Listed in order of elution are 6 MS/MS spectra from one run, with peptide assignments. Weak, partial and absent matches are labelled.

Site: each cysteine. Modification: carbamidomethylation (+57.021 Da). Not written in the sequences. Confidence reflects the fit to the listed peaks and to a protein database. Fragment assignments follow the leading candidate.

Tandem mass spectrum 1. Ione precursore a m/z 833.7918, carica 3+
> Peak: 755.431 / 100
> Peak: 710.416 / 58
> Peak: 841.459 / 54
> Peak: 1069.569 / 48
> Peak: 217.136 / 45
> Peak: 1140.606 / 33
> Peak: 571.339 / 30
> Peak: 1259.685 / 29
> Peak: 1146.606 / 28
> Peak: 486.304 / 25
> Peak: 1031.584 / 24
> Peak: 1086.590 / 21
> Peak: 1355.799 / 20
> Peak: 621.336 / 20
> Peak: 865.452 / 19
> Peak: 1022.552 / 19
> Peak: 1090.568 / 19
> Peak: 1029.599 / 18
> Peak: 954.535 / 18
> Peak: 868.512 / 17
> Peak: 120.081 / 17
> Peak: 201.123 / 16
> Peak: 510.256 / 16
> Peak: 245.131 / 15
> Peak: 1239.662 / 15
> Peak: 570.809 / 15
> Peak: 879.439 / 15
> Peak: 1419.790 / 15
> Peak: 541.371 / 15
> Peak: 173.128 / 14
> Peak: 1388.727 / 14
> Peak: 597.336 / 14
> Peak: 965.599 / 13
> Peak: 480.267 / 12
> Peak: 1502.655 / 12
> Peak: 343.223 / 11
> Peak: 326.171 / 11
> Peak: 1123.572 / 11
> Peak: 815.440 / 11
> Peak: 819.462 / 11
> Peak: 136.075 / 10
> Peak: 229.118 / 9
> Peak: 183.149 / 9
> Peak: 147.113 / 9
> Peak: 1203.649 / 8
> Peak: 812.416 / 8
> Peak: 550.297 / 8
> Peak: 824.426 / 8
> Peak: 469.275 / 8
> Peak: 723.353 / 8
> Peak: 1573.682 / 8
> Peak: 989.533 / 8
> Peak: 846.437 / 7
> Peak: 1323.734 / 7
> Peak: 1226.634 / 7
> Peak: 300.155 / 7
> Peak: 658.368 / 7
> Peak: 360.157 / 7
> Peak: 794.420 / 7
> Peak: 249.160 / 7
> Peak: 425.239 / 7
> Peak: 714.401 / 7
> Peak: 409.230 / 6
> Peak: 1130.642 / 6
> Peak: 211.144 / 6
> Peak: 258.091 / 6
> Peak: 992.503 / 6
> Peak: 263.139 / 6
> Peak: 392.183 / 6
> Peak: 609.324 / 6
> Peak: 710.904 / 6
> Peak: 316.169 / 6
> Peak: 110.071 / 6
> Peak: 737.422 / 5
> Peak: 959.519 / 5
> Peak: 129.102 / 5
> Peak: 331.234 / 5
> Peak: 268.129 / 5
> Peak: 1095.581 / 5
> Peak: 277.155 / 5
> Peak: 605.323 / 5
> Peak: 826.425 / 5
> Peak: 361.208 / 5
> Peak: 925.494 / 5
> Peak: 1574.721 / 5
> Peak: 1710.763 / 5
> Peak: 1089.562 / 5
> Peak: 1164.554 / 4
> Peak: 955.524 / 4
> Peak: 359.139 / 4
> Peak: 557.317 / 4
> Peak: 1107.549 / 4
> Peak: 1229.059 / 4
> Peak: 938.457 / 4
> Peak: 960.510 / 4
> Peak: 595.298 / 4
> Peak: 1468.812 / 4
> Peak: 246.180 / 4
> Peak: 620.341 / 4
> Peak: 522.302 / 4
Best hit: unidentified

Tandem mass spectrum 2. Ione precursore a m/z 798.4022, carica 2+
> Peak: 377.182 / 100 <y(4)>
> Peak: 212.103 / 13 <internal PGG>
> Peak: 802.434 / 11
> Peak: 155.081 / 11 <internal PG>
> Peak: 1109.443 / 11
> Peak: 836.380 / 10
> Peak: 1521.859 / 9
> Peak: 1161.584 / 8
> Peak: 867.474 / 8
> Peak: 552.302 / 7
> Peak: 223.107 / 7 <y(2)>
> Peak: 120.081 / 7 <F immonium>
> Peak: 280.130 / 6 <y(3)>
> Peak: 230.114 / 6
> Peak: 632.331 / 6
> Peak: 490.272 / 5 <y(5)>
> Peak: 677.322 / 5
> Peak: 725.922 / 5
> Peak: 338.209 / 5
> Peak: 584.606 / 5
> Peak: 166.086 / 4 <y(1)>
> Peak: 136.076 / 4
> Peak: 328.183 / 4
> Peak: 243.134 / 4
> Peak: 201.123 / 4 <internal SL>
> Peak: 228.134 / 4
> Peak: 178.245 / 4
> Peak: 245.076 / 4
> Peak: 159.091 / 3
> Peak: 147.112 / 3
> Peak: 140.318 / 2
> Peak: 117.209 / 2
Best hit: ETSLSGFDGVLIPGGF
Estimated confidence: 0.90
Alternatives: -
Monoisotopic mass: 1594.7879 Da | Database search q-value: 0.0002

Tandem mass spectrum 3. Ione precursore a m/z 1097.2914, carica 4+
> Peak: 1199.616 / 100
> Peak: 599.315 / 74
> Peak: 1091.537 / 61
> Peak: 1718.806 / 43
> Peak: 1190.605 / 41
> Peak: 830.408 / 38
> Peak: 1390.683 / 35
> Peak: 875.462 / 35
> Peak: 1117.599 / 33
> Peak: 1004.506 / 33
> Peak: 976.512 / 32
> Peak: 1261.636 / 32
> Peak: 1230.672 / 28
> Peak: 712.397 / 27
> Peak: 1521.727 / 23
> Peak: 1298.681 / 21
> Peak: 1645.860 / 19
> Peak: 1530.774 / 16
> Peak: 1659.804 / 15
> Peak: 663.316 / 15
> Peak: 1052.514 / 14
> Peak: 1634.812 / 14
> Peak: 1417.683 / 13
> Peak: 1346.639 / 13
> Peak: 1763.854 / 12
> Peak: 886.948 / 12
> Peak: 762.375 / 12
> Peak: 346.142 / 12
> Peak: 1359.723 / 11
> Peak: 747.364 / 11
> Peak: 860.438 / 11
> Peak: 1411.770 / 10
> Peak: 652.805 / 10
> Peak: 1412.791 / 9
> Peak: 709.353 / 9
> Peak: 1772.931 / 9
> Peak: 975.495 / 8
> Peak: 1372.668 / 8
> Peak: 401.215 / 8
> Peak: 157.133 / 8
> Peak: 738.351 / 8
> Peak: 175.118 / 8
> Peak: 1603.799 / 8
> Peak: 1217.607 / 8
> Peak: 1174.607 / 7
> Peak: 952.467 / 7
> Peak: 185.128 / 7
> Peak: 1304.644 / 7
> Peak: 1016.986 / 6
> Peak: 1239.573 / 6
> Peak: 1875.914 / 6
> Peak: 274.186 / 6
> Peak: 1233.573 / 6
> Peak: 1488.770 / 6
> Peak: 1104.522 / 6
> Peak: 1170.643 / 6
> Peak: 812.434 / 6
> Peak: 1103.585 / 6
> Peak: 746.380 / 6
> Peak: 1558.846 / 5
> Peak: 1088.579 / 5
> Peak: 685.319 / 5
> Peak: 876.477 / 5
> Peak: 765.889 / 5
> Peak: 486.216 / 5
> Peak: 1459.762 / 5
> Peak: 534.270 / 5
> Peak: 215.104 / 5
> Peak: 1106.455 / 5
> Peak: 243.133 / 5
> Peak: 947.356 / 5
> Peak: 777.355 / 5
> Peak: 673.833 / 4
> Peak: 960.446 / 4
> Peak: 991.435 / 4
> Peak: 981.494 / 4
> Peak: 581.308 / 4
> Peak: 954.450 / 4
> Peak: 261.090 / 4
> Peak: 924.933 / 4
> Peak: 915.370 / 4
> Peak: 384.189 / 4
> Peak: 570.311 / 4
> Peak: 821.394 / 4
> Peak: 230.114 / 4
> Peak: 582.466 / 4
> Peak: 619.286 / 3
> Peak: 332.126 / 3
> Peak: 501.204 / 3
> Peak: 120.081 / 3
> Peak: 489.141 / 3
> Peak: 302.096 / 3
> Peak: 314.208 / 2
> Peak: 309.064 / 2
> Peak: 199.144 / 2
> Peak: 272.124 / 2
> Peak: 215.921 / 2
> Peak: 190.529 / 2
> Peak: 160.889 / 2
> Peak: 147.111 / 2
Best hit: unassigned

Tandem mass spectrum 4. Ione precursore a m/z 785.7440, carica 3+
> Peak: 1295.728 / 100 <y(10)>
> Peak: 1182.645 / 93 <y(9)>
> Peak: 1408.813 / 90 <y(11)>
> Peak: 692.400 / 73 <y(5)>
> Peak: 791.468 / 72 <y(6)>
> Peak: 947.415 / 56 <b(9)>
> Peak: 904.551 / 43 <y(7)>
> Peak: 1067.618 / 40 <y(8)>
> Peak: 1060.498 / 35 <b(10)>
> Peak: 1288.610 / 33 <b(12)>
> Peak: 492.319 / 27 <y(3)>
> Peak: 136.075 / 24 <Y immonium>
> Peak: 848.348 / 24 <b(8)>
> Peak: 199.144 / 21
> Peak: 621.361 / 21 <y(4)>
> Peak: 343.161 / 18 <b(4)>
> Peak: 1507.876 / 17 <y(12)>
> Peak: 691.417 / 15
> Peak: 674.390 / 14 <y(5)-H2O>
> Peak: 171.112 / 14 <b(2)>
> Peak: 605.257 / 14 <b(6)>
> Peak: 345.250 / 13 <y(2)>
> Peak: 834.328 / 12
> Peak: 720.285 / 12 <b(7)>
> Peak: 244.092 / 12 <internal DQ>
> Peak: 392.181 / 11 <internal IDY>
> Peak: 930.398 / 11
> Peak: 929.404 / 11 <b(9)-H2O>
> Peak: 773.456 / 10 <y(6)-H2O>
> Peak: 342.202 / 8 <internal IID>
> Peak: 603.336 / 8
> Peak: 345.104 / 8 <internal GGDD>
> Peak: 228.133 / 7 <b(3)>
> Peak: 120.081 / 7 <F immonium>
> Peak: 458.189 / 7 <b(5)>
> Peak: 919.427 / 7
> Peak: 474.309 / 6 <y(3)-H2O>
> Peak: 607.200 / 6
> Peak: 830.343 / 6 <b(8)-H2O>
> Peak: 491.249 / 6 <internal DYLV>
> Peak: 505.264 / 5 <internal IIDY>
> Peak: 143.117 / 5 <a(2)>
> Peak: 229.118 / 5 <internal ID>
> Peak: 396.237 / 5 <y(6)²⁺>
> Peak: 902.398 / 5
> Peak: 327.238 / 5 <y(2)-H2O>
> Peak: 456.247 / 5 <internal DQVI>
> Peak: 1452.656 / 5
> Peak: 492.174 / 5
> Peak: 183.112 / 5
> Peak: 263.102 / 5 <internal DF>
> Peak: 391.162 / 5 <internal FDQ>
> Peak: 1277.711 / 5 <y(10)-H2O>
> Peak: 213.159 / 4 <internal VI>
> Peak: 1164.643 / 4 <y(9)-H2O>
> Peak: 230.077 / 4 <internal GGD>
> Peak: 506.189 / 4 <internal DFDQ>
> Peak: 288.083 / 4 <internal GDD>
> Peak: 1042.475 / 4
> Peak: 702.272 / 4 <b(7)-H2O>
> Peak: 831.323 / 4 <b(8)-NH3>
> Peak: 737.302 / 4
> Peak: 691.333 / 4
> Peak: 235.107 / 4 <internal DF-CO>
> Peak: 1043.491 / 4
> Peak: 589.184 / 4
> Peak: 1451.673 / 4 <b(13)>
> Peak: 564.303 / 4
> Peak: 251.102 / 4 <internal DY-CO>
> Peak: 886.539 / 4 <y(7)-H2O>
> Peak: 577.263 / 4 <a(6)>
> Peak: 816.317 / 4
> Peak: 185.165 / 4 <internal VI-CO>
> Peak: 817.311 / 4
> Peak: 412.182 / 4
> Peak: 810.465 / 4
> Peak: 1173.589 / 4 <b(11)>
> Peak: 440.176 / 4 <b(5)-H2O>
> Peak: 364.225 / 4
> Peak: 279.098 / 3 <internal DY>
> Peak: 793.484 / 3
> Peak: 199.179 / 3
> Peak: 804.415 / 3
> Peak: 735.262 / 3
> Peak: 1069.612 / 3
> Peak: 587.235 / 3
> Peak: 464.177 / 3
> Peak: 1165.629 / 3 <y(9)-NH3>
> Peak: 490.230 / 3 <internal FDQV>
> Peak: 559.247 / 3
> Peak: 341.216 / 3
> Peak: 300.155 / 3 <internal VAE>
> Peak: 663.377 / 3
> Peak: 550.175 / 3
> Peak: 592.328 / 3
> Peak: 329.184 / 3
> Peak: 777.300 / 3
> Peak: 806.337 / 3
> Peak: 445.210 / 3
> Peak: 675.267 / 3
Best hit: LGGDDFDQVIIDYLVAEFK(+70.04)K
Estimated confidence: 0.90
Alternatives: -
Monoisotopic mass: 2354.2046 Da | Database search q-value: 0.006

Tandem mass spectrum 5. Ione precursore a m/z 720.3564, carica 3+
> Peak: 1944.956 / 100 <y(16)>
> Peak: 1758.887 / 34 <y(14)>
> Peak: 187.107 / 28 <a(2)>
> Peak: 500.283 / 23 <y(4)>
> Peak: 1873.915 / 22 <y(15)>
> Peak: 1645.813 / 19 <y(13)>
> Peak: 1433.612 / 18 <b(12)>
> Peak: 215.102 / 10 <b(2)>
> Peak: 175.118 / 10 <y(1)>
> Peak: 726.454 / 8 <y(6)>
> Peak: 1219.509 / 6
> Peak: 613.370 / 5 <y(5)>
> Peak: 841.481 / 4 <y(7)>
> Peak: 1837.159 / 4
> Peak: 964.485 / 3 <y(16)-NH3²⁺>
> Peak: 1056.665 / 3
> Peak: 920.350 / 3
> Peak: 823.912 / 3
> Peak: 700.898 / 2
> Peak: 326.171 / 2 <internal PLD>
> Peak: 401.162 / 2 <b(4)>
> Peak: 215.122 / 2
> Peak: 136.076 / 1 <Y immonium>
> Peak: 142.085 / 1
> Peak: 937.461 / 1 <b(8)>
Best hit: DVADIFYLTEEDLLPLDR, carrying a sodium ion in place of a proton (+21.982 Da) at an undetermined site
Estimated confidence: 0.90
Alternatives: -

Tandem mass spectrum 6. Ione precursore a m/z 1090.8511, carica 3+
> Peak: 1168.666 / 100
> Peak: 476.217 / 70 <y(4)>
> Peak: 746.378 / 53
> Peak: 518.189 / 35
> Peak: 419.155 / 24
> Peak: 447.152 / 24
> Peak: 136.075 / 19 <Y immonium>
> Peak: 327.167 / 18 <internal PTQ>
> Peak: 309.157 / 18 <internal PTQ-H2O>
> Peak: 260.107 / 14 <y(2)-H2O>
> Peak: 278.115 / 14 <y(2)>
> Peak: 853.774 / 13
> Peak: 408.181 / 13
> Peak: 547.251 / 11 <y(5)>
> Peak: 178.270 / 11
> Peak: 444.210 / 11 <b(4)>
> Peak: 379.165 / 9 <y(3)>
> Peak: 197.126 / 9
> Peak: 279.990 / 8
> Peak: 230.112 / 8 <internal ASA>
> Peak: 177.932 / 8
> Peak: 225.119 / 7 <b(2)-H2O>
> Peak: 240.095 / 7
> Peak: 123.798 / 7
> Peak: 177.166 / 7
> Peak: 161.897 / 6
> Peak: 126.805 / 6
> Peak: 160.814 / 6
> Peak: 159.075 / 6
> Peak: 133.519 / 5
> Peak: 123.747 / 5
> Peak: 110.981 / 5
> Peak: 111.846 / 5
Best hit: ELNSELLDADFGYAIDASADVGTTVVGAPTQM
Estimated confidence: 0.60
Alternatives: -

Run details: The biological source of the sample is Staphylococcus aureus. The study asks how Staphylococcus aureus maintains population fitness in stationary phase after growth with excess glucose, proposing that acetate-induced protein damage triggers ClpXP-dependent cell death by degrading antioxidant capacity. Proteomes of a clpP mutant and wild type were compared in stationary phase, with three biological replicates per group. The peptides result from digestion with trypsin. Tandem mass spectra were obtained on Orbitrap Fusion Lumos.